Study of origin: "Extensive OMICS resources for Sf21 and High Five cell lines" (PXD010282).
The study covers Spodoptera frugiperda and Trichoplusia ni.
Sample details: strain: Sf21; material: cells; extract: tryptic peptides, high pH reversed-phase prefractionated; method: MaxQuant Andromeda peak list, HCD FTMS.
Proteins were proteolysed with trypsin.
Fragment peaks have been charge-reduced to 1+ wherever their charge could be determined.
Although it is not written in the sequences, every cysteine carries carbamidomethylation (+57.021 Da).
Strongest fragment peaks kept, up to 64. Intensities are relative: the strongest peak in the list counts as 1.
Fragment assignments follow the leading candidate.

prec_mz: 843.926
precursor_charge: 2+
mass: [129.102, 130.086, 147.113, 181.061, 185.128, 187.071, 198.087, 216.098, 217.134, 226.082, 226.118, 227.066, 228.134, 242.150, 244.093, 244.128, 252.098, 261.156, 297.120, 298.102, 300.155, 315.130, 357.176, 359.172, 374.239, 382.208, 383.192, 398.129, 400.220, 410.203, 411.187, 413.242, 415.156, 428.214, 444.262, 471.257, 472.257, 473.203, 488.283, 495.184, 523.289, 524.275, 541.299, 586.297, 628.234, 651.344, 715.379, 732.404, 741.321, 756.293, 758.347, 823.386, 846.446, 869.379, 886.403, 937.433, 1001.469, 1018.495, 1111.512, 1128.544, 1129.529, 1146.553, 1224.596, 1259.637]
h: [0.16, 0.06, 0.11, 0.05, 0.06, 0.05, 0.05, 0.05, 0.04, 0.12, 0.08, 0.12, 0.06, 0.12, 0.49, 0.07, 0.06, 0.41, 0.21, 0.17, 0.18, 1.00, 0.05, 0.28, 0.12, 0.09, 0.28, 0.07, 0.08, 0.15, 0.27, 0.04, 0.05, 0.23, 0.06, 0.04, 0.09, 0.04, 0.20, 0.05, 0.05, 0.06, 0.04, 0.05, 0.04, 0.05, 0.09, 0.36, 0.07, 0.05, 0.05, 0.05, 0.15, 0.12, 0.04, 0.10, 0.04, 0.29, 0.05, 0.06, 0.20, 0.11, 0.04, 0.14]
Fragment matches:
* 147.11 = y1+ +K
* 261.16 = y2+ +N
* 374.24 = y3+ +I
* 488.28 = y4+ +N
* 732.40 = y6+ +PF
* 846.45 = y7+ +N
* 1018.50 = y9+ +GD
* 1146.55 = y10+ +Q
* 1259.64 = y11+ +L
* 244.09 = b2+ +QD
* 315.13 = b3+ +A
* 428.21 = b4+ +L
* 541.30 = b5+ +L
* 129.10 = y1-H2O+
* 130.09 = y1-NH3+
* 244.13 = y2-NH3+
* 471.26 = y4-NH3+
* 715.38 = y6-NH3+
* 1001.47 = y9-NH3+
* 1128.54 = y10-H2O+
* 1129.53 = y10-NH3+
* 226.08 = b2-H2O+
* 227.07 = b2-NH3+
* 297.12 = b3-H2O+
* 298.10 = b3-NH3+
* 410.20 = b4-H2O+
* 411.19 = b4-NH3+
* 523.29 = b5-H2O+
* 524.28 = b5-NH3+
* 651.34 = b6-H2O+
* 937.43 = b9-H2O+
* 216.10 = a2+
* 400.22 = a4+
* 185.13 = int(AL)
* 187.07 = int(DA)
* 228.13 = int(NI)
* 242.15 = int(LQ)
* 300.16 = int(DAL)
* 359.17 = int(NPF)
* 413.24 = int(DALL)
* 415.16 = int(QGDN)
* 472.26 = int(PFNI)
* 586.30 = int(PFNIN)
Top hit: QDALLQGDNPFNINK - 99%
Modifications: none
Chemical formula: C73H115N21O25
Calculated monoisotopic mass: 1685.8373 Da
Backbone bonds with an ion: 11 of 14
Source protein: SFRICE_003505 (SFRICE_003505, A0A2H1VCY3)
Neutral mass: 1685.837 Da